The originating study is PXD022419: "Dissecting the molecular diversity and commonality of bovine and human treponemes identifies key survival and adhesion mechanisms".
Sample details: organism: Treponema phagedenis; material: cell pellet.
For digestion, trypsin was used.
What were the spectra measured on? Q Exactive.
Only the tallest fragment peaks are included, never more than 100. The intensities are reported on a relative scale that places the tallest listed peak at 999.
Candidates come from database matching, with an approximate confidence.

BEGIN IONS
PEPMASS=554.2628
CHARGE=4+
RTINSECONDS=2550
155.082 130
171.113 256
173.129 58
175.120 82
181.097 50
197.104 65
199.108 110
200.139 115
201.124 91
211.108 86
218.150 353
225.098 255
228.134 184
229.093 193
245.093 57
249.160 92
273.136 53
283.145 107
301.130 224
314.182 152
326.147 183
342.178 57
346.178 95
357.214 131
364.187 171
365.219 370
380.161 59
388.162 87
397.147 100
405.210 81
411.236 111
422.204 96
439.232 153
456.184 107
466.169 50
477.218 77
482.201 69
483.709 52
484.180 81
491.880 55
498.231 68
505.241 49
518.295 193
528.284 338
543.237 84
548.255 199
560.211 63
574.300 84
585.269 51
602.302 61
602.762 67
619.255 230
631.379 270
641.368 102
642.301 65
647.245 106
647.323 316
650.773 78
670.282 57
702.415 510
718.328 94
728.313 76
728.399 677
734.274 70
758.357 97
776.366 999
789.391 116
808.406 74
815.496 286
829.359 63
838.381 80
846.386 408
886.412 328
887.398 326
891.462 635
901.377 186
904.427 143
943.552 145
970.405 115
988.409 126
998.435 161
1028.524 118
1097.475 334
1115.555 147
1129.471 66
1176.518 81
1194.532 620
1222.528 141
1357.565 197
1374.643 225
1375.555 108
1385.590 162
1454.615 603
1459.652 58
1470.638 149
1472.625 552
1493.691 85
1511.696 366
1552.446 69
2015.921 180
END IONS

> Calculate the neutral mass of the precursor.
2213.022 Da, obtained as 4 × (m/z − 1.00728).

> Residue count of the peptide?
20 residues.

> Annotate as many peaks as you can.
a2 (171.113) | b2-18 (181.097) | b2 (199.108) | y2-18 (200.139) | y2-17 (201.124) | y2 (218.150) | a3 (228.134) | internal-GGN (229.093) | internal-PGGN (326.147) | internal-GGNI (342.178) | internal-YSI-18 (346.178) | internal-YSI (364.187) | y3 (365.219) | internal-YHS (388.162) | internal-HSGD (397.147) | internal-PGGNI (439.232) | y4 (528.284) | y5 (641.368) | y6 (728.399) | y7 (891.462) | y8 (1028.524) | y9 (1115.555) | y12 (1374.643) | y13-18 (1493.691) | y13 (1511.696) | y18 (2015.921)

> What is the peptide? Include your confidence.
* TPGGNIYHSGDSHYSIYFAK: secure

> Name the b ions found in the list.
b2.